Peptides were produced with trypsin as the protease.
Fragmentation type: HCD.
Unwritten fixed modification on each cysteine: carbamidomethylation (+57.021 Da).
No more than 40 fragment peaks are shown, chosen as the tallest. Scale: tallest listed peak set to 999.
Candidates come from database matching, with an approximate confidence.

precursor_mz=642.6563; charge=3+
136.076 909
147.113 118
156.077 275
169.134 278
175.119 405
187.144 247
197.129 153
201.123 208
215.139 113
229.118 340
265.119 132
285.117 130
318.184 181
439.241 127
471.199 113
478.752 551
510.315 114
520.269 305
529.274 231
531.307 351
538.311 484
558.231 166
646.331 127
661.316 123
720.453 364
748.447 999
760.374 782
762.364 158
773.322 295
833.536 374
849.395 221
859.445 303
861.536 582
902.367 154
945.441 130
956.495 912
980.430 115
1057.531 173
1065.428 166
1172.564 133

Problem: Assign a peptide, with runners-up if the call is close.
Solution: RPQGVPLIYETNSWEH
Confidence in the match: 99%

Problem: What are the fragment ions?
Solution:
| m/z | ion |
|---|---|
| 748.447 | b7 |
| 136.076 | immonium Y |
| 861.536 | b8 |
| 538.311 | b5 |
| 833.536 | a8 |
| 720.453 | a7 |
| 773.322 | y6 |
| 156.077 | y1 |
| 318.184 | b6²⁺ |
| 558.231 | y4 |
| 1065.428 | y8 |
| 902.367 | y7 |
| 285.117 | y2 |
| 439.241 | b4 |
| 510.315 | a5 |
| 471.199 | y3 |

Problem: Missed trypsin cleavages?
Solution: Zero missed sites.